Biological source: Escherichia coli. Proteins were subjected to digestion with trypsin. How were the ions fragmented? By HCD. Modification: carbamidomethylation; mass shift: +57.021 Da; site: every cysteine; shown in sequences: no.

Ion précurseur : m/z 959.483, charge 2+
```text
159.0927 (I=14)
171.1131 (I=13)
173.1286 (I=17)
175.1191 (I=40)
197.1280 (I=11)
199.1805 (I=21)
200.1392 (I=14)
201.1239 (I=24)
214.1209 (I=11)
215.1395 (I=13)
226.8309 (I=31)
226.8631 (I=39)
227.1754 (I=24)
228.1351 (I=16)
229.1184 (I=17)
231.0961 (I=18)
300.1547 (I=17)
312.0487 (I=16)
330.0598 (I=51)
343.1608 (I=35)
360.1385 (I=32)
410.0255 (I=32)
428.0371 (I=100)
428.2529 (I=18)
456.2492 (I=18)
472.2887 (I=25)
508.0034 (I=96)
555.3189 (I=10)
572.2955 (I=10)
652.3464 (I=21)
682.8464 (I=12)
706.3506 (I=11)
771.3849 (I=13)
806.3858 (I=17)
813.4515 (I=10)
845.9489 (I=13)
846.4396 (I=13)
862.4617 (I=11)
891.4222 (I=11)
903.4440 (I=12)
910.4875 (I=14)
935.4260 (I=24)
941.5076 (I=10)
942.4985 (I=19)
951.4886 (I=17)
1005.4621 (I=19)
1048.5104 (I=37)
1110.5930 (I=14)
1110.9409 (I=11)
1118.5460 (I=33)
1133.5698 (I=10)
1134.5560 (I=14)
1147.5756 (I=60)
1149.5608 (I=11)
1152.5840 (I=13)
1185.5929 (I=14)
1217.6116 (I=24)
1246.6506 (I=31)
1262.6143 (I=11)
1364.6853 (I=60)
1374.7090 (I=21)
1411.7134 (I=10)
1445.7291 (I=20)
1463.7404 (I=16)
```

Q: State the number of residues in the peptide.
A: 17 residues.

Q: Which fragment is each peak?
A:
mz,ion
175.1191,y1
231.0961,b2
360.1385,b3
771.3849,b7
806.3858,y7
935.4260,y8
1048.5104,y9
1147.5756,y10
1246.6506,y11
1374.7090,y12
1445.7291,y13

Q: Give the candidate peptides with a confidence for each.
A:
1. TEEIAQVVIETAQEAMR (high)